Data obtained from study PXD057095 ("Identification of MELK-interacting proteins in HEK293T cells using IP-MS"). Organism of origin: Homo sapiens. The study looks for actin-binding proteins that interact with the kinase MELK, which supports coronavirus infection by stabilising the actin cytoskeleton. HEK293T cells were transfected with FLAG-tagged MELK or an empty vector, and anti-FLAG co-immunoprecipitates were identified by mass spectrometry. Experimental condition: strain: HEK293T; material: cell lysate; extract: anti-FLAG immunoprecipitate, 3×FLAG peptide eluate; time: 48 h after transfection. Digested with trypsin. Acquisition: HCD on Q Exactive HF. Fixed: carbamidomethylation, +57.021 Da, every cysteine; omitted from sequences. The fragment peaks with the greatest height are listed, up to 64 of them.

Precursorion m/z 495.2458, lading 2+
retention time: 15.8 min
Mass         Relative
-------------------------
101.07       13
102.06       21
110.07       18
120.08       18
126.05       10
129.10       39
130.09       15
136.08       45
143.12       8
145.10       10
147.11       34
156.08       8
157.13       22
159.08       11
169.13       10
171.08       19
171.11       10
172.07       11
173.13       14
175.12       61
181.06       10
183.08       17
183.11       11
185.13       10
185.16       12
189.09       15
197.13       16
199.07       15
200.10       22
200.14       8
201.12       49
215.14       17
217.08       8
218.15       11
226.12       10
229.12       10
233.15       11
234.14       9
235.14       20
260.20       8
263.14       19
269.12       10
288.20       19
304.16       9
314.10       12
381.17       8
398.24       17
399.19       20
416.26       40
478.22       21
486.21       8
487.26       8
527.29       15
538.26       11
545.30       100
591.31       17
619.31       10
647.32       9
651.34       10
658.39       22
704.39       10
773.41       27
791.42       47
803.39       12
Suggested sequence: ESDIEQLR
P(correct): 90%
Modifications: none; Molecular formula: C40H68N12O17; Mass error: -5.5 ppm; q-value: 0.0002; Organism: Homo sapiens; Order not fixed by the main ion series: E1-S2
Fragment assignments: 101.07 = immonium Q, 102.06 = a1, 175.12 = y1, 189.09 = a2, 199.07 = b2-H2O, 217.08 = b2, 288.20 = y2, 314.10 = b3-H2O, 416.26 = y3, 527.29 = y4-H2O, 545.30 = y4, 658.39 = y5, 773.41 = y6